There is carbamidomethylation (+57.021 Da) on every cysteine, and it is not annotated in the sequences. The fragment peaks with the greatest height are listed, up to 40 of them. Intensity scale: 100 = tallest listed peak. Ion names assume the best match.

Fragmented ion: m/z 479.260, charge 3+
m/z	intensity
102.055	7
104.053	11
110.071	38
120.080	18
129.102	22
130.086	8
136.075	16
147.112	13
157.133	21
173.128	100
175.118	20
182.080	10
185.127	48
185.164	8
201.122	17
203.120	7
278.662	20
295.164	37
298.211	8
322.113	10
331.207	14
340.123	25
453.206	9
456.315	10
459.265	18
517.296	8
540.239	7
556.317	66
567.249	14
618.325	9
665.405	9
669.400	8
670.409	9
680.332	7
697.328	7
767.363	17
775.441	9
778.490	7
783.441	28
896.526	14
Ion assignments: 175.118 (y_1 +R), 331.207 (y_3 +GV), 459.265 (y_4 +Q), 556.317 (y_5 +P), 278.662 (y_5++), 669.400 (y_6 +L), 783.441 (y_7 +N), 896.526 (y_8 +I), 517.296 (y_9++ +H), 618.325 (y_11++ +SD), 201.122 (b_2 +SL), 540.239 (b_5 +SDH), 767.363 (b_7 +IN), 173.128 (a_2), 322.113 (internal SDH-H2O), 340.123 (internal SDH), 453.206 (internal LSDH), 110.071 (immonium H)
First choice: SLSDHINLPQGVR
Match confidence: almost certain, 99%
Modifications: none | Share of listed intensity explained: 58% | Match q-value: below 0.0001 | From protein: Doublecortin domain-containing protein (dcx, A0A671YP67) | Stretches of unproven order: S1-L2, S3-D4, G11-V12

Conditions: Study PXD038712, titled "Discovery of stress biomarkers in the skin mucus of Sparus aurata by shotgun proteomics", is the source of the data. organism=Sparus aurata. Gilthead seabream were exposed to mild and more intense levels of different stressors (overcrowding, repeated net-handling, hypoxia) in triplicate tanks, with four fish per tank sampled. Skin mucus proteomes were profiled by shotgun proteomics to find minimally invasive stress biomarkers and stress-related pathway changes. Conditions of this sample: material: skin mucus; treatment: repeated net-handling. For digestion, trypsin was used. Run on Q Exactive.